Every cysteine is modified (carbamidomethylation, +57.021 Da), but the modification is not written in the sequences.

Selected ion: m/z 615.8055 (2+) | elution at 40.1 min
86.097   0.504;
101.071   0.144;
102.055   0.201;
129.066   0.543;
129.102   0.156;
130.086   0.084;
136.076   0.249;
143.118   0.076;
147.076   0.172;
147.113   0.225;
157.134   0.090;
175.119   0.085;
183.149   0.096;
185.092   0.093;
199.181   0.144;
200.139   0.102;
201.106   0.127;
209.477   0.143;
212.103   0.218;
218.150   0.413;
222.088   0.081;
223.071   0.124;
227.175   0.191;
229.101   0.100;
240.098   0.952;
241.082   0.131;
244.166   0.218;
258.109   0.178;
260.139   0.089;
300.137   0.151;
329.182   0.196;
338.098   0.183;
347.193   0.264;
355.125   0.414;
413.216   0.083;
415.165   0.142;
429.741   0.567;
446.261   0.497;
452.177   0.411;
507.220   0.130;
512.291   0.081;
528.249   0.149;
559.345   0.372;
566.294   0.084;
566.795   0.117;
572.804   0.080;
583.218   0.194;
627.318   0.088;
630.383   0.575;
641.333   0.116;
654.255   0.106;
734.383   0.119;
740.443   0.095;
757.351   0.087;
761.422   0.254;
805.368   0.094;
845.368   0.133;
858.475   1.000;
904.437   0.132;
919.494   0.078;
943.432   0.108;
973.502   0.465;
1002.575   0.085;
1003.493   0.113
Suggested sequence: EQDPMAIVEAK
Probability correct: 99%
Close rivals: none
Modified residues: none | Chemical formula: C52H87N13O19S | Precursor mass error: +0.2 ppm | Share of listed intensity explained: 67% | Cleavages seen: 9 of 10 | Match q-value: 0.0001 | Protein match: Sll0169 protein (sll0169, Q55559) | Organism: Synechocystis sp. | Stretches of unproven order: E1-Q2
Interpreted peaks: 86.097 Imm-L/I, 101.071 Imm-Q, 102.055 a1, 129.102 y1-H2O, 130.086 y1-NH3, 147.113 y1, 200.139 y2-H2O, 201.106 int. PM-CO, 218.150 y2, 229.101 int. PM, 240.098 b2-H2O, 241.082 b2-NH3, 258.109 b2, 300.137 int. PMA, 329.182 y3-H2O, 347.193 y3, 355.125 b3-H2O, 415.165 int. DPMA, 429.741 y8 2+, 446.261 y4, 452.177 b4-H2O, 512.291 int. PMAIV, 559.345 y5, 583.218 b5-H2O, 630.383 y6, 641.333 int. PMAIVE, 654.255 b6-H2O, 761.422 y7, 858.475 y8, 973.502 y9

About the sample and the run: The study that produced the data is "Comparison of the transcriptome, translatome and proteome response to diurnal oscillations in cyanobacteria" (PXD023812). Sampled organism(s): Synechocystis sp. PCC 6803 substr. GT-I. Conditions of this sample: strain: PCC 6803 substrain GT-I; material: cells; medium: BG-11; setting: turbidostat photobioreactor, artificial day-night light regime, 7% CO2. The proteins underwent trypsin digestion. The fragmentation method was HCD, and the measurements were made on Q Exactive HF.